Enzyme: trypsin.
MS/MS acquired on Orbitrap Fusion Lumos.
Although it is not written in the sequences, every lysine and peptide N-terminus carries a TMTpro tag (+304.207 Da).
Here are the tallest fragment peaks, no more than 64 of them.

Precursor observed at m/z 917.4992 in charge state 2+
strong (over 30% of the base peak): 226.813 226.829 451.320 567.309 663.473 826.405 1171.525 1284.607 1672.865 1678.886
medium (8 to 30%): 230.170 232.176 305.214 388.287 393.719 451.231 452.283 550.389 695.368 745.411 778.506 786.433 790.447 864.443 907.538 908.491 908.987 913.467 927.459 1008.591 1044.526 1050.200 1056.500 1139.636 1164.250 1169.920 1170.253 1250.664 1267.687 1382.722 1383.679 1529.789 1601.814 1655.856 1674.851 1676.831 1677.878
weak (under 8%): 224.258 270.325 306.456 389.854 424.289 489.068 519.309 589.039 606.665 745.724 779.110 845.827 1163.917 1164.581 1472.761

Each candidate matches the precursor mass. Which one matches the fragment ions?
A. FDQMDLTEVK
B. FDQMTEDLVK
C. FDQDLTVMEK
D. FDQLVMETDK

Answer: B
b and y ions matched: 12 for A, 18 for B, 8 for C and 10 for D.

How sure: 99%
Peaks accounted for: intact tag at 305.214 | a1 at 424.289 | y1 at 451.320 | b1 at 452.283 | y2 at 550.389 | b2 at 567.309 | y3 at 663.473 | b3 at 695.368 | y4 at 778.506 | b4 at 826.405 | y5 at 907.538 | p-18^2+ at 908.491 | p-17^2+ at 908.987 | b5 at 927.459 | y6 at 1008.591 | b6 at 1056.500 | y7 at 1139.636 | b7 at 1171.525 | y8-17 at 1250.664 | y8 at 1267.687 | b8 at 1284.607 | y9 at 1382.722 | b9 at 1383.679